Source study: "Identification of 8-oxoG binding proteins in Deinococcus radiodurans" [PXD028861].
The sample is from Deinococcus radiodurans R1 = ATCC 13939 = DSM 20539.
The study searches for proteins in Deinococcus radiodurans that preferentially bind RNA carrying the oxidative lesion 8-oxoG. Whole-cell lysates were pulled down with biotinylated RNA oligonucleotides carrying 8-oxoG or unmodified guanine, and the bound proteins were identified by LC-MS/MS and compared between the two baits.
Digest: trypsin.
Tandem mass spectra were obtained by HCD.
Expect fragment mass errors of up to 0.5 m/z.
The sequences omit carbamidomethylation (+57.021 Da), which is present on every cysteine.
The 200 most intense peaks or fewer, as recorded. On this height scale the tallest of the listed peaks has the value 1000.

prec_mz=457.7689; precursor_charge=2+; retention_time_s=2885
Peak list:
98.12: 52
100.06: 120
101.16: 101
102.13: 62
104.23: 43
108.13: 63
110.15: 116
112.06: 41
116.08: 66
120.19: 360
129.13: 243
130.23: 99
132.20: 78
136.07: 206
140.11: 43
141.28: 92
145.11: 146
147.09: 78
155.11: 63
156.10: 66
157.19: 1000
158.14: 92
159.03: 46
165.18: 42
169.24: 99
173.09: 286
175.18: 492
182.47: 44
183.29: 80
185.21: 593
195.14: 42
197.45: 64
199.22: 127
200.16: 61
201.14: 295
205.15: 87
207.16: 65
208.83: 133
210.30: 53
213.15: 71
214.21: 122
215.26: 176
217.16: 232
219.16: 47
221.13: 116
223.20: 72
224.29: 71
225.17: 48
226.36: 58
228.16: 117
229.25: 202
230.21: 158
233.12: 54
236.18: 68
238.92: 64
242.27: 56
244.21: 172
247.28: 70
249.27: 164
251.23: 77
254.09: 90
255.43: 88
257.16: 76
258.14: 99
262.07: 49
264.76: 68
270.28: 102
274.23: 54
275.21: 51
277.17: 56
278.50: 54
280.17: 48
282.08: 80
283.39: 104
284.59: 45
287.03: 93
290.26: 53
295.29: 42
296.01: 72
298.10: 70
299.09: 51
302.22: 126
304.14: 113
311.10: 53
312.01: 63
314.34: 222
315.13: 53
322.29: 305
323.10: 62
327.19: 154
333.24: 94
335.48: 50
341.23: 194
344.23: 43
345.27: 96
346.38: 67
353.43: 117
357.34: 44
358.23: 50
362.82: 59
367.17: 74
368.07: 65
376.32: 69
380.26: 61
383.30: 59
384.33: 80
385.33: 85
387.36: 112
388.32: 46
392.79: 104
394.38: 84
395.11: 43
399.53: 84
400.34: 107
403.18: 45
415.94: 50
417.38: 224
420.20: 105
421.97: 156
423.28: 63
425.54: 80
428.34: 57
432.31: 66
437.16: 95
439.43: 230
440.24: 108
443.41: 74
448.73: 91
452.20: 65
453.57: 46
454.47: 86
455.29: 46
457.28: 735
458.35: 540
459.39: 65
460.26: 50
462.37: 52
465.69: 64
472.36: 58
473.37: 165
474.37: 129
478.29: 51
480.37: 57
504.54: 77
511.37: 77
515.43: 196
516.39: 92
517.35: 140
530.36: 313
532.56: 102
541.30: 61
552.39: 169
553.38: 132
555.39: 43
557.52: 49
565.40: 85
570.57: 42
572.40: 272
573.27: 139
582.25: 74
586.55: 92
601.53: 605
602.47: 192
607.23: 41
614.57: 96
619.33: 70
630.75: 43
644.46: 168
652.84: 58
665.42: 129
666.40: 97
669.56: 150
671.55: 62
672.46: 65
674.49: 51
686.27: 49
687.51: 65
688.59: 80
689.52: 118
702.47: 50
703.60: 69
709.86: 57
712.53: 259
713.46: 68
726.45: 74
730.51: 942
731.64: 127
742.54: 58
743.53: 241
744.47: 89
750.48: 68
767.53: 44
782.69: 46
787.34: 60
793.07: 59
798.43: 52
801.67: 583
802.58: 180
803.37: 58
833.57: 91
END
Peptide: LAEALIER (confidence 99%)
Elemental formula: C40H71N11O13 | Matched intensity: 25% | Bonds covered: 6 of 7 | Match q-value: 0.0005 | Protein: Septicolysin (DR_1979, Q9RSZ0) | Protein positions: 9-16 | Measured neutral mass: 913.523 Da | Order taken from the database: I6-E7
Identified fragments: 175.18 y1, 417.38 y3, 530.36 y4, 601.53 y5, 730.51 y6, 801.67 y7, 185.21 b2, 314.34 b3, 385.33 b4, 400.34 y3-NH3, 480.37 b5-H2O, 157.19 a2, 712.53 y6-H2O or a7, 602.47 y5 iso1, 731.64 y6 iso1, 802.58 y7 iso1